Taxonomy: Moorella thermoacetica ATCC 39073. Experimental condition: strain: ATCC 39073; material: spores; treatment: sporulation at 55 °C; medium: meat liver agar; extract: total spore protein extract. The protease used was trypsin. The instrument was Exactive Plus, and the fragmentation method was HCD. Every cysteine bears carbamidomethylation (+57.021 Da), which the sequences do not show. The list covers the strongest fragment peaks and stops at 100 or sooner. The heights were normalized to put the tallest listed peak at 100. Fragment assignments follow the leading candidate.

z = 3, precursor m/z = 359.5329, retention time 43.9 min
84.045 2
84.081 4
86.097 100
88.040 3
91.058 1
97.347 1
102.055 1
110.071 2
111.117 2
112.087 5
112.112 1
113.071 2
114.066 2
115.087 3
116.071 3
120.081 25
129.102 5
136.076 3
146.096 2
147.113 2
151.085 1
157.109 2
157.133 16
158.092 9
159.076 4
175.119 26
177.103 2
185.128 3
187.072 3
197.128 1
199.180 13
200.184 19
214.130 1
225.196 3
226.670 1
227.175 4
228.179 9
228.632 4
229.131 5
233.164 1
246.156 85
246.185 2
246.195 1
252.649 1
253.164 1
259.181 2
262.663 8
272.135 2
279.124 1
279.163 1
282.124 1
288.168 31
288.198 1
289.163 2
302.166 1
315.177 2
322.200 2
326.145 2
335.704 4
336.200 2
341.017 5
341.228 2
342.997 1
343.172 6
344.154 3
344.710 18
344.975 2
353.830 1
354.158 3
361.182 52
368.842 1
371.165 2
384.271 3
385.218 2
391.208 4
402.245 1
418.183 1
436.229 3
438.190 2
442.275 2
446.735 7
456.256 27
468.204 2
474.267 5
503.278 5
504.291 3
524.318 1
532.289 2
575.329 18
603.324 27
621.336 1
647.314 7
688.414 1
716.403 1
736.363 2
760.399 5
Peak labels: 175.12 is y1 +R, 246.16 is y2 +A, 361.18 is y3 +D, 474.27 is y4 +L, 621.34 is y5 +F, 736.36 is y6 +D, 446.74 is y7^2 +R, 503.28 is y8^2 +I, 185.13 is b2 +AI, 341.23 is b3 +R, 456.26 is b4 +D, 228.63 is b4^2, 603.32 is b5 +F, 302.17 is b5^2, 716.40 is b6 +L, 157.11 is y1-H2O, 158.09 is y1-NH3, 229.13 is y2-NH3, 343.17 is y3-H2O, 344.15 is y3-NH3, 157.13 is a2, 575.33 is a5, 688.41 is a6, 159.08 is int DA-CO, 187.07 is int DA, 272.14 is int RD, 385.22 is int IRD, 532.29 is int IRDF, 86.10 is Imm-L/I, 88.04 is Imm-D, 112.09 is Imm-R-NH3, 120.08 is Imm-F
Sequence: AIRDFLDAR (99%)
PTMs: none
Calculated monoisotopic mass: 1075.5774 Da
Explained intensity: 67%
Bonds covered: 8 of 8
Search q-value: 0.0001
Neutral mass: 1075.577 Da
Order not shown by the fragments: none